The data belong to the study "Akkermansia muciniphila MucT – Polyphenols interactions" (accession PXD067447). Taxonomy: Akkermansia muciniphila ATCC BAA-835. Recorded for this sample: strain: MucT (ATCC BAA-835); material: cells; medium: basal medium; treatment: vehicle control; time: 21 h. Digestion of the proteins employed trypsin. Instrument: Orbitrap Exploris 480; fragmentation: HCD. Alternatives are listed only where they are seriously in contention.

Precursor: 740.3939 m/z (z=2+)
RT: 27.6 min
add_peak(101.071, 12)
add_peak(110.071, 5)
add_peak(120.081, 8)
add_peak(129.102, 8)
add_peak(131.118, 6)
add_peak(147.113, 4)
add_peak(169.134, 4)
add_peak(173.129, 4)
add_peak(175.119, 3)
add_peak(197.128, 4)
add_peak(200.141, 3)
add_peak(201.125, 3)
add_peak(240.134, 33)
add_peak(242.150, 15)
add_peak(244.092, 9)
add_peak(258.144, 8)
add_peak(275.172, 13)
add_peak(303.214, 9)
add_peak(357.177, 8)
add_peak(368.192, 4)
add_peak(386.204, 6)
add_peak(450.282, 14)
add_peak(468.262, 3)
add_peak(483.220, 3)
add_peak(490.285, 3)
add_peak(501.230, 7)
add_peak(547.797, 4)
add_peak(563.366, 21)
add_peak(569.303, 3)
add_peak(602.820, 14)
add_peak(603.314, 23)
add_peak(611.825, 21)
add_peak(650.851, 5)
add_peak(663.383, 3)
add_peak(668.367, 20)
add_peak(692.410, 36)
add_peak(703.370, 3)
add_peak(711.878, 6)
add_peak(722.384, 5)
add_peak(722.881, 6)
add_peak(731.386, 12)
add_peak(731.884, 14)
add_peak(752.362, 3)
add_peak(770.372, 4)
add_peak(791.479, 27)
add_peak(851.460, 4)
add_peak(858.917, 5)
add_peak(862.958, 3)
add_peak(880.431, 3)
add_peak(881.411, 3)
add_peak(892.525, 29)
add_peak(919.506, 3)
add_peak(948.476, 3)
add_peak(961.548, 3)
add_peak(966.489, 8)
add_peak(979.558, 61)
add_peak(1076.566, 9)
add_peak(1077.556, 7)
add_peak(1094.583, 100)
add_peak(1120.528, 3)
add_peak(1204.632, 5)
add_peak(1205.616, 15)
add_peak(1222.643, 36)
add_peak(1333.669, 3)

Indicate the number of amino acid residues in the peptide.
It has 13 residues.

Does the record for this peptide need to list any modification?
No.

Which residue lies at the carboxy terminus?
Lysine (K)

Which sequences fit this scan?
GSLQDSTVELFRK, probability 0.99

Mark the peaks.
147.113 y1
303.214 y2
450.282 y3
563.366 y4
692.410 y5
791.479 y6
892.525 y7
979.558 y8
490.285 y8²⁺
1094.583 y9
547.797 y9²⁺
1222.643 y10
611.825 y10²⁺
668.367 y11²⁺
711.878 y12²⁺
258.144 b3
386.204 b4
501.230 b5
1333.669 b12
129.102 y1-H2O
961.548 y8-H2O
1076.566 y9-H2O
1077.556 y9-NH3
1204.632 y10-H2O
1205.616 y10-NH3
602.820 y10-H2O²⁺
603.314 y10-NH3²⁺
703.370 y12-NH3²⁺
240.134 b3-H2O
368.192 b4-H2O
483.220 b5-H2O
770.372 b8-H2O
731.386 parent-H2O²⁺
731.884 parent-NH3²⁺
173.129 internal SL-CO
201.125 internal SL
242.150 internal LQ
244.092 internal QD
357.177 internal LQD
101.071 imm Q
120.081 imm F

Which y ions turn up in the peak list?
y1, y2, y3, y4, y5, y6, y7, y8, y9, y10, y11 and y12.

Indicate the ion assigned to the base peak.
The ion y9 gives the peak at m/z 1094.583; it corresponds to the last 9 residues (DSTVELFRK), charge 1+.